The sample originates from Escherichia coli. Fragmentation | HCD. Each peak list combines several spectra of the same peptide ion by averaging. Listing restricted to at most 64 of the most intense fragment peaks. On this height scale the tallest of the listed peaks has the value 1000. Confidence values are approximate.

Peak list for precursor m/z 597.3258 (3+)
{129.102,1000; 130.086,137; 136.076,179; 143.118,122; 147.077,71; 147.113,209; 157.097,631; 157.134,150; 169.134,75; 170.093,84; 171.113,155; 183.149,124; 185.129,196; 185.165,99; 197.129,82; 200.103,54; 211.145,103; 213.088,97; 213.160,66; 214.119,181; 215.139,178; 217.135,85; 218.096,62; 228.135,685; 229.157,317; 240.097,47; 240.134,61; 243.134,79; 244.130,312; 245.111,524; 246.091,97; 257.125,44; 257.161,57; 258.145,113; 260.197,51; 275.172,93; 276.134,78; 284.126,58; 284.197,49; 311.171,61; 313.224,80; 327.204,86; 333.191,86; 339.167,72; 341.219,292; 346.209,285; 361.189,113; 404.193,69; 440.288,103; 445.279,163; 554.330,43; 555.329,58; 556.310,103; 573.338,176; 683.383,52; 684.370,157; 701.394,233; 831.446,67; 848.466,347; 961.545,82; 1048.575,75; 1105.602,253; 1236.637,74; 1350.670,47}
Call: [Carbamyl]-IAIVNMGSLFQQVAQK
Reliability: 99%
Alternative assignments: -
Modified residues: carbamylation on the N-terminus; Calculated mass: 1788.9556 Da; Cleavages seen: 15 of 15; Source protein: Chaperone protein Skp (skp, P0AEU7); Residues: 24-39
Labelled peaks:
mz,ion
147.113,y1
275.172,y2
346.209,y3
445.279,y4
573.338,y5
701.394,y6
848.466,y7
961.545,y8
1048.575,y9
1105.602,y10
1236.637,y11
157.097,b1
228.135,b2
341.219,b3
440.288,b4
554.330,b5
130.086,y1-NH3
257.161,y2-H2O
258.145,y2-NH3
556.310,y5-NH3
684.370,y6-NH3
129.102,a1
313.224,a3
143.118,internal VA-CO
157.134,internal AI-CO
171.113,internal VA
185.129,internal AI
185.165,internal IV-CO
200.103,internal AQ
213.160,internal IV
214.119,internal VN
218.096,internal NM-CO
246.091,internal NM
257.125,internal QQ
276.134,internal FQ
284.197,internal AIV
327.204,internal IVN
404.193,internal FQQ